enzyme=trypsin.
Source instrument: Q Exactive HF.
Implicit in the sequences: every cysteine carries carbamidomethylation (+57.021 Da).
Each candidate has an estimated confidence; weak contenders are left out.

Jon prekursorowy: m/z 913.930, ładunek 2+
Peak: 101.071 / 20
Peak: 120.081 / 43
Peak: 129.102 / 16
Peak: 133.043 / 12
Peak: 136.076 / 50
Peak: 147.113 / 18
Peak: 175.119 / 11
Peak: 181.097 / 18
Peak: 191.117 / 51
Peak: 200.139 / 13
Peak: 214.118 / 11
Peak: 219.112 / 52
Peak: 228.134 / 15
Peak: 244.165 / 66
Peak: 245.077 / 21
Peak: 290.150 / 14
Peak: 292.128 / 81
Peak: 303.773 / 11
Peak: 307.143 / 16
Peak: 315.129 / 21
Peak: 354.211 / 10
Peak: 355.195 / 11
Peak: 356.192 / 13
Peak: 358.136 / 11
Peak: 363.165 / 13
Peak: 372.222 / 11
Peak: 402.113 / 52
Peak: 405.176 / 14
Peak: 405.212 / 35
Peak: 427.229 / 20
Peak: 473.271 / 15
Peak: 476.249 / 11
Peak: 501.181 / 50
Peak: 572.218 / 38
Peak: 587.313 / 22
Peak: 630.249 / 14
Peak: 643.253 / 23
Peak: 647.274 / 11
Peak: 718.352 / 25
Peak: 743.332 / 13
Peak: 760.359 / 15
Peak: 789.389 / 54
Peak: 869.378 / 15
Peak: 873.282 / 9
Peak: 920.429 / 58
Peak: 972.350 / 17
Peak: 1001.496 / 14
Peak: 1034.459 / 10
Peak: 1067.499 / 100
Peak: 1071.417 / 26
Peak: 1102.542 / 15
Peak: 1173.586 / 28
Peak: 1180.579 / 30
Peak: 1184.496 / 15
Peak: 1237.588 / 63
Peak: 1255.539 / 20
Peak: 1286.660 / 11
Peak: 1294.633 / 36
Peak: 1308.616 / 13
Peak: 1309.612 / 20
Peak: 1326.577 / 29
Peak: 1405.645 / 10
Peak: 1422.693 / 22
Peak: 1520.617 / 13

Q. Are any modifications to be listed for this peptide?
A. No reportable modification.

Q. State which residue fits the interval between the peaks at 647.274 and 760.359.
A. Delta = 113.085; match: leucine or isoleucine (L/I) (residue mass 113.084).

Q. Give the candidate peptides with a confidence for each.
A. AFADQNLFMAMNTQPK - 99%

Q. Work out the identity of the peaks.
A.
- y9, 1067.50
- y2, 244.17
- y8, 920.43
- y7, 789.39
- b2, 219.11
- a2, 191.12
- immonium F, 120.08
- y11, 1294.63
- y10, 1180.58
- y6, 718.35
- y12, 1422.69
- y5, 587.31
- ADQ internal, 315.13
- immonium Q, 101.07
- y1, 147.11
- y1-H2O, 129.10
- y4, 473.27
- NL internal, 228.13
- b7, 760.36
- b4, 405.18
- b6-NH3, 630.25
- b3, 290.15
- NL-CO internal, 200.14
- b7-NH3, 743.33
- QNL internal, 356.19
- y3, 372.22
- y3-NH3, 355.20
- b6, 647.27
- DQN internal, 358.14
- y12-NH3, 1405.65
- y3-H2O, 354.21
Apparently also in the isolation window: YQILAPTAVSGQFMDGK/2 at m/z 913.46, with b2 292.13, b3 405.21, y8 869.38, y12 1237.59, y13 1308.62